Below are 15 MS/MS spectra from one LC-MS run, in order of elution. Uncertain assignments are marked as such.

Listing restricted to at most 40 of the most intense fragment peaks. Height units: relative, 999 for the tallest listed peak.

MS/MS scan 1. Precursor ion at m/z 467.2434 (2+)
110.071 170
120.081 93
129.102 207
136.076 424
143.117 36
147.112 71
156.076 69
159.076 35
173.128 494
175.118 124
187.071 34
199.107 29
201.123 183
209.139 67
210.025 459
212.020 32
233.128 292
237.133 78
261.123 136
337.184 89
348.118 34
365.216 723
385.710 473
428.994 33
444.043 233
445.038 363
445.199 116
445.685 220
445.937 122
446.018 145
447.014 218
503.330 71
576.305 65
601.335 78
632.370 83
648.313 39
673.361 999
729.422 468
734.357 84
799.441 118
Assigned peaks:
Imm-Y: 136.076
y1: 175.118
a2: 233.128
b2: 261.123
y6²⁺: 337.184
y7²⁺: 385.710
y5: 576.305
y6: 673.361
First choice: YPPTSVNR - 0.95
Elemental formula: C41H64N12O13; Precursor mass error: +0.7 ppm; Intensity explained: 33%; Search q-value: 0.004; Precursor neutral mass: 932.472 Da

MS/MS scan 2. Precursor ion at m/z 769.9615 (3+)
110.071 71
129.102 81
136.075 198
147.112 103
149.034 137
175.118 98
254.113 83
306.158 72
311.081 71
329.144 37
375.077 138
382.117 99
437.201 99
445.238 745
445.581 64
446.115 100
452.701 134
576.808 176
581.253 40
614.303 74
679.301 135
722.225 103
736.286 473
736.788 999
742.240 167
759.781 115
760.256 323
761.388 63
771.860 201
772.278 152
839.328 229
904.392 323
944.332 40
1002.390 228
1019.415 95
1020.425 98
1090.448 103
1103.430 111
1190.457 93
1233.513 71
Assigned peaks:
Imm-H: 110.071
Imm-Y: 136.075
y1: 175.118
y2: 306.158
y3: 437.201
y5: 679.301
b7-H2O: 742.240
b7: 760.256
y6: 839.328
b9: 944.332
y7: 1002.390
y8: 1103.430
y9: 1190.457
First choice: HMDSDSSPSSSSTYC[Carbamidomethyl]NQMMR - 0.99
Elemental formula: C88H138N28O37S4; Precursor mass error: -1.5 ppm; Intensity explained: 28%; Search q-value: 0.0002; Precursor neutral mass: 2306.863 Da

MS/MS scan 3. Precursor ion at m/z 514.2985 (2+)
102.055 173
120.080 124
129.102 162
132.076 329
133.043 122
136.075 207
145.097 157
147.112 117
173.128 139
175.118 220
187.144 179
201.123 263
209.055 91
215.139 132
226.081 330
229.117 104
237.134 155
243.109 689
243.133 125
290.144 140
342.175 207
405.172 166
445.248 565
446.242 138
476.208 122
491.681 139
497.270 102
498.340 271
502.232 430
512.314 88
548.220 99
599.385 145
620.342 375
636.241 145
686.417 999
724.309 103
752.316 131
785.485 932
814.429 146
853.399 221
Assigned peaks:
y1: 175.118
b2-NH3: 226.081
b2: 243.109
b3: 342.175
y4: 498.340
y5: 599.385
y6: 686.417
y7: 785.485
First choice: NQVSTPLLR - 0.99
Elemental formula: C44H78N14O14; Precursor mass error: +0.2 ppm; Intensity explained: 40%; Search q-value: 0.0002; Precursor neutral mass: 1026.582 Da

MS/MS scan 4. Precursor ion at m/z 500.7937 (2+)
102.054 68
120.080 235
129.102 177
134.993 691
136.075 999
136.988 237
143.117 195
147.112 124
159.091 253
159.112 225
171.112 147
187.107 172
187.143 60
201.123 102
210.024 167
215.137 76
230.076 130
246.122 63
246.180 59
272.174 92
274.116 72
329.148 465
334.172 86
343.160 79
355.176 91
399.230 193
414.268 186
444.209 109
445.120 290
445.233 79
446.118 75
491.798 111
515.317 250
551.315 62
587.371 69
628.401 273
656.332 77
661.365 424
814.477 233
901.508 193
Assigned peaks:
y1-H2O: 129.102
y1: 147.112
Imm-W: 159.091
a2: 159.112
b2: 187.107
b3-H2O: 355.176
y7-NH3²⁺: 399.230
y4: 414.268
y5: 515.317
y6: 628.401
y7: 814.477
y8: 901.508
First choice: VSWITPGLK - 0.99
Elemental formula: C48H77N11O12; Precursor mass error: -2.5 ppm; Intensity explained: 31%; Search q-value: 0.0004; Precursor neutral mass: 999.573 Da

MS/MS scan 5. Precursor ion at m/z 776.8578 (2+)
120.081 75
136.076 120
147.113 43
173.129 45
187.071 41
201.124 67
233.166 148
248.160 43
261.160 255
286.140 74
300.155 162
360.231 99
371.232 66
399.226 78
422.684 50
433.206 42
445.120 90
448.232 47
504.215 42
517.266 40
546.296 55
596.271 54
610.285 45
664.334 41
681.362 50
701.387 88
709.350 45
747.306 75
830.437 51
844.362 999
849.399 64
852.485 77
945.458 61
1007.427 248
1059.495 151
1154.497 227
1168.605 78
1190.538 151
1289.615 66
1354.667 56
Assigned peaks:
Imm-F: 120.081
Imm-Y: 136.076
GE internal: 187.071
GEV internal: 286.140
b3: 300.155
a4: 371.232
b4: 399.226
y7²⁺: 422.684
GEVF internal: 433.206
y8²⁺: 504.215
b5: 546.296
a6: 681.362
b6: 709.350
y6: 747.306
y7: 844.362
y8: 1007.427
y9: 1154.497
First choice: LGEVFYPGPEC[Carbamidomethyl]ER - 0.90
Elemental formula: C69H101N17O22S; Precursor mass error: -1.1 ppm; Intensity explained: 57%; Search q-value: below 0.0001; Precursor neutral mass: 1551.701 Da

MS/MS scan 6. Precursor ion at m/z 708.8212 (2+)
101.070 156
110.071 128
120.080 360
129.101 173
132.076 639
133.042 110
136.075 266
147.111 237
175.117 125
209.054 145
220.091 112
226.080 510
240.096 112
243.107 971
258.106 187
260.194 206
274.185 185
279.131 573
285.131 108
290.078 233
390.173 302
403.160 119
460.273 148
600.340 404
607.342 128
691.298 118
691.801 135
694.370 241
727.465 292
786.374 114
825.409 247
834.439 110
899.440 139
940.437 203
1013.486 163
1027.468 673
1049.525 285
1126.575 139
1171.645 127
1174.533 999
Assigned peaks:
Imm-Q: 101.070
Imm-F: 120.080
y1-H2O: 129.101
y1: 147.111
b2-NH3: 226.080
b2: 243.107
y2: 260.194
b3: 390.173
y4: 460.273
y5: 607.342
y6: 694.370
y7: 825.409
y8: 940.437
y9: 1027.468
y10: 1174.533
First choice: NQFSDMSFAEIK - 0.99
Elemental formula: C62H93N15O21S; Precursor mass error: -7.9 ppm; Intensity explained: 52%; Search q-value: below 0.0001; Precursor neutral mass: 1415.628 Da

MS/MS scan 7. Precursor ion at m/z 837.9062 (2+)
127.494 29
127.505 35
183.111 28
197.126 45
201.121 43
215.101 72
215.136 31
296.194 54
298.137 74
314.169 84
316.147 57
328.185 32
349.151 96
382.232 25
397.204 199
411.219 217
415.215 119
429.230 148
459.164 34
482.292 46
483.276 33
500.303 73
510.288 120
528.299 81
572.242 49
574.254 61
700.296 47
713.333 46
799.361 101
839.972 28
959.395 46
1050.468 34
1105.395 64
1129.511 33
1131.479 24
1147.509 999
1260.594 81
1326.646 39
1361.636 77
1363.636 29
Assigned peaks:
VT-H2O internal: 183.111
TL-H2O internal: 197.126
VT internal: 201.121
b2: 215.101
TL internal: 215.136
DVT-H2O internal: 298.137
b3: 314.169
DVT internal: 316.147
y3: 349.151
b4-H2O: 397.204
b4: 415.215
DVTL internal: 429.230
a5: 500.303
b5-H2O: 510.288
b5: 528.299
PSSYH internal: 572.242
y11²⁺: 574.254
y7: 713.333
y10: 1050.468
y11: 1147.509
y12: 1260.594
b13: 1326.646
y13: 1361.636
First choice: VDVTLPSSYHGAVC[Carbamidomethyl]GL - 0.90
Elemental formula: C73H115N19O24S; Precursor mass error: -6.2 ppm; Intensity explained: 75%; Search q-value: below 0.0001; Precursor neutral mass: 1673.798 Da

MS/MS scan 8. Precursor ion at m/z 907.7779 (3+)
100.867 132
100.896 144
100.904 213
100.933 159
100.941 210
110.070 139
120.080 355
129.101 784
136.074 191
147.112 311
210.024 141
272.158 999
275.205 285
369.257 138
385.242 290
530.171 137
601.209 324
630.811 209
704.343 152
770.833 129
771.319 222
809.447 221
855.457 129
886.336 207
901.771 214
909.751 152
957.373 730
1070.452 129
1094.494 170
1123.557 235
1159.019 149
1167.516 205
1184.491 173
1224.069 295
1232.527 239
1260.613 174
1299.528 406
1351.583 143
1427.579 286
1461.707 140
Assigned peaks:
Imm-H: 110.070
Imm-F: 120.080
y1-H2O: 129.101
y1: 147.112
y2: 275.205
b3: 369.257
y10²⁺: 630.811
y11²⁺: 704.343
b7: 809.447
p-H2O³⁺: 901.771
y9: 1123.557
b20-NH3²⁺: 1159.019
b20²⁺: 1167.516
b21²⁺: 1224.069
y10: 1260.613
b13: 1461.707
First choice: LVRPEVDVMCTAFHDNEETFLKK - 0.90
Elemental formula: C120H189N31O37S2; Precursor mass error: -6.7 ppm; Intensity explained: 40%; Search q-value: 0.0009; Precursor neutral mass: 2720.312 Da

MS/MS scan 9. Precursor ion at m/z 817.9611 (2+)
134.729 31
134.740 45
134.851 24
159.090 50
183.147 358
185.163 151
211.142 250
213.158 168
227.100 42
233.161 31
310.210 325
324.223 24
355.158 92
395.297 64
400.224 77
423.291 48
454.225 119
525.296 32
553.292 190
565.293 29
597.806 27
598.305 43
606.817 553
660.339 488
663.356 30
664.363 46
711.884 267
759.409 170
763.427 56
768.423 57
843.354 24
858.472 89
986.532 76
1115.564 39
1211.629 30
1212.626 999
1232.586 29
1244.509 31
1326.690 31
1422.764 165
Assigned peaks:
LP-CO internal: 183.147
a2: 185.163
LP internal: 211.142
b2: 213.158
PQ[Deamidated] internal: 227.100
b3: 310.210
LPI internal: 324.223
PQ[Deamidated]Q internal: 355.158
a4: 395.297
y3: 400.224
b4: 423.291
PQ[Deamidated]QV internal: 454.225
PQ[Deamidated]QVV internal: 553.292
PIPQ[Deamidated]Q internal: 565.293
y10-NH3²⁺: 598.305
y10²⁺: 606.817
y5: 660.339
y11²⁺: 663.356
PIPQ[Deamidated]QV internal: 664.363
y12²⁺: 711.884
y6: 759.409
y13²⁺: 768.423
y7: 858.472
y8: 986.532
y9: 1115.564
y10: 1212.626
y12: 1422.764
First choice: VLPIPQ[Deamidated]QVVPYPQR - 0.98
Elemental formula: C77H123N19O20; Precursor mass error: -7.0 ppm; Intensity explained: 92%; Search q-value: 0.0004; Precursor neutral mass: 1633.908 Da

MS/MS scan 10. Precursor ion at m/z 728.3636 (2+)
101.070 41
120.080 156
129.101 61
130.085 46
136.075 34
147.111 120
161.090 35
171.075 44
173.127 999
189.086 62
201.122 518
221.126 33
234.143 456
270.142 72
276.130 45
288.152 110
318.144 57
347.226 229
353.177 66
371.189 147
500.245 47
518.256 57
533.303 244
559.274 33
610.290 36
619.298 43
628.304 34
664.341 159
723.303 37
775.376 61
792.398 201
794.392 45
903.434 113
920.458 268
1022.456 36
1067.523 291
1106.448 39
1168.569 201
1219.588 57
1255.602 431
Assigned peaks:
Imm-Q: 101.070
Imm-F: 120.080
y1-H2O: 129.101
y1-NH3: 130.085
y1: 147.111
ST-CO internal: 161.090
ST-H2O internal: 171.075
a2: 173.127
ST internal: 189.086
b2: 201.122
y2: 234.143
b3-H2O: 270.142
FQ internal: 276.130
b3: 288.152
y3: 347.226
b4-H2O: 371.189
b5-H2O: 518.256
y4: 533.303
y10-H2O²⁺: 619.298
y10²⁺: 628.304
y5: 664.341
y6-NH3: 775.376
y6: 792.398
y7-NH3: 903.434
y7: 920.458
y8: 1067.523
y9: 1168.569
y10: 1255.602
First choice: SLSTFQQMWISK - 0.99
Elemental formula: C66H102N16O19S; Precursor mass error: -7.0 ppm; Intensity explained: 91%; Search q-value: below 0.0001; Precursor neutral mass: 1454.713 Da

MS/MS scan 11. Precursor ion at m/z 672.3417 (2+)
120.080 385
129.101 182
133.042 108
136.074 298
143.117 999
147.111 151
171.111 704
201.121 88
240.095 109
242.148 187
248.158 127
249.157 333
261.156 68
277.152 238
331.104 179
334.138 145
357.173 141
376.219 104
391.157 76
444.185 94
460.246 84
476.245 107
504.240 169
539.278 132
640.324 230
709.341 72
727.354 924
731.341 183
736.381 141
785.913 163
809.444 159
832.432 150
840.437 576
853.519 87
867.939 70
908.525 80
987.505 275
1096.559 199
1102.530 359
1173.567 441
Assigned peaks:
Imm-F: 120.080
y1-H2O: 129.101
Imm-Y: 136.074
a2: 143.117
y1: 147.111
b2: 171.111
LS internal: 201.121
b3: 242.148
y2: 248.158
FL internal: 261.156
ADF internal: 334.138
b4: 357.173
y3: 376.219
a5: 476.245
b5: 504.240
y4: 539.278
y5: 640.324
y6-H2O: 709.341
y6: 727.354
y7: 840.437
y8: 987.505
y9: 1102.530
y10: 1173.567
First choice: GIADFLSTYQTK - 0.99
Elemental formula: C61H94N14O20; Precursor mass error: -6.0 ppm; Intensity explained: 74%; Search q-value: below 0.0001; Precursor neutral mass: 1342.669 Da

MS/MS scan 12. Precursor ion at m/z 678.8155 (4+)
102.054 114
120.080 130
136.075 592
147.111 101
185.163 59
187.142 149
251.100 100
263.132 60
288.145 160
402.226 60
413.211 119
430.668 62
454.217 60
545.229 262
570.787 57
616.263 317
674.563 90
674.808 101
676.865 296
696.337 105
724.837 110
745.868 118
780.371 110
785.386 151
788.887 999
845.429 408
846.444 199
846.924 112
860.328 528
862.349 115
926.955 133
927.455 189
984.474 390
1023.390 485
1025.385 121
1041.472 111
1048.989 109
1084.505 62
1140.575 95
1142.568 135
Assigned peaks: no assignments
First choice: unidentified
Precursor neutral mass: 2711.233 Da

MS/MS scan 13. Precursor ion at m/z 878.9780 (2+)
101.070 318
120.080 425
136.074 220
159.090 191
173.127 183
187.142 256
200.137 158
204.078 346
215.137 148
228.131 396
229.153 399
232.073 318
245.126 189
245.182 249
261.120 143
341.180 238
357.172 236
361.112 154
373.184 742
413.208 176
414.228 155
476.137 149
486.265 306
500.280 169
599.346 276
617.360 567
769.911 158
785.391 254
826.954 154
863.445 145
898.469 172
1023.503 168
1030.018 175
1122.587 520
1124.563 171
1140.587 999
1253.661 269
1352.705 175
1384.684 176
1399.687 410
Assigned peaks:
Imm-Q: 101.070
Imm-F: 120.080
a2: 187.142
b2: 215.137
y2: 245.182
PFQ internal: 373.184
b4: 414.228
PFQL internal: 486.265
y5: 617.360
b9-H2O: 1023.503
b10-H2O: 1122.587
b10: 1140.587
b12: 1384.684
First choice: TLQALEFHTVPFQLL - 0.75
Precursor neutral mass: 1755.941 Da

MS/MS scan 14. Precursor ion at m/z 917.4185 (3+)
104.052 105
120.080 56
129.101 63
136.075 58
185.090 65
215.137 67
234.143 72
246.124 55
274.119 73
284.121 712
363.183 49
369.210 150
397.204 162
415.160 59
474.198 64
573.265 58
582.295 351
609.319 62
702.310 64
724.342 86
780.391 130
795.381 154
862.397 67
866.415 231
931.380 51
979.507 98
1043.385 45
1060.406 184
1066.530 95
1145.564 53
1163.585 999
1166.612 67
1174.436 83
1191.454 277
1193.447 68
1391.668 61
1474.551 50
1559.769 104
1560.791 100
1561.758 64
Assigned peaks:
Imm-M: 104.052
Imm-F: 120.080
y1-H2O: 129.101
PS internal: 185.090
y2: 234.143
a2: 246.124
b2: 274.119
PAD internal: 284.121
y3: 363.183
PSLA internal: 369.210
PADL internal: 397.204
MPAD internal: 415.160
b4: 474.198
b5: 573.265
y11²⁺: 582.295
y5: 609.319
b6: 702.310
y6: 724.342
y15²⁺: 780.391
y7: 795.381
y8: 866.415
b8: 931.380
y9: 979.507
b9-NH3: 1043.385
b9: 1060.406
y10: 1066.530
y11-H2O: 1145.564
y11: 1163.585
b10-NH3: 1174.436
b10: 1191.454
b13: 1474.551
y15: 1559.769
First choice: C[Carbamidomethyl]IAEVENDEMPADLPSLAADFVESK - 0.99
Elemental formula: C117H184N28O44S2; Precursor mass error: -4.6 ppm; Intensity explained: 90%; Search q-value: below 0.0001; Precursor neutral mass: 2749.234 Da

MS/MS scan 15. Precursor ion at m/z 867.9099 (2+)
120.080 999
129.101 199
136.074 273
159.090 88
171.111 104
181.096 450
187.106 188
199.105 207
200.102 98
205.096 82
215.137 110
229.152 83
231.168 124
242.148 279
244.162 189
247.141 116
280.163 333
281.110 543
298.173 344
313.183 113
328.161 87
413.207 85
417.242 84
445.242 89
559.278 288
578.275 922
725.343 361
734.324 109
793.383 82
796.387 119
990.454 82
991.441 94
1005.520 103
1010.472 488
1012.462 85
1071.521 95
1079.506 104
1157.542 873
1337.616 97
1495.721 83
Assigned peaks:
Imm-F: 120.080
Imm-Y: 136.074
PT-CO internal: 171.111
PT-H2O internal: 181.096
a2: 187.106
PT internal: 199.105
VF internal: 247.141
PTV-H2O internal: 280.163
y2: 281.110
PTV internal: 298.173
FPTV internal: 445.242
y5: 578.275
y6: 725.343
b6: 734.324
b8: 1010.472
b9: 1157.542
b11-H2O: 1337.616
First choice: DVDKEFYLFPTVFD - 0.80
Precursor neutral mass: 1733.805 Da

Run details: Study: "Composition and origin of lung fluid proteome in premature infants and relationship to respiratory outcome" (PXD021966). The sample derives from Homo sapiens. Global proteomics of tracheal aspirate and plasma from intubated extremely premature infants with lung injury, to find the composition and origin of lung fluid proteins and candidate biomarkers of later respiratory outcome. This deposit contains tracheal aspirate and plasma runs from different infants. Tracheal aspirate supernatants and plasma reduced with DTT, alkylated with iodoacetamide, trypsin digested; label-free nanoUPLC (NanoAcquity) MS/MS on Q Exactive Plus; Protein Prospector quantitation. The sample: material: tracheal aspirate; clinical group: intubated premature infant with lung injury. Protease: trypsin. Frag. method: HCD.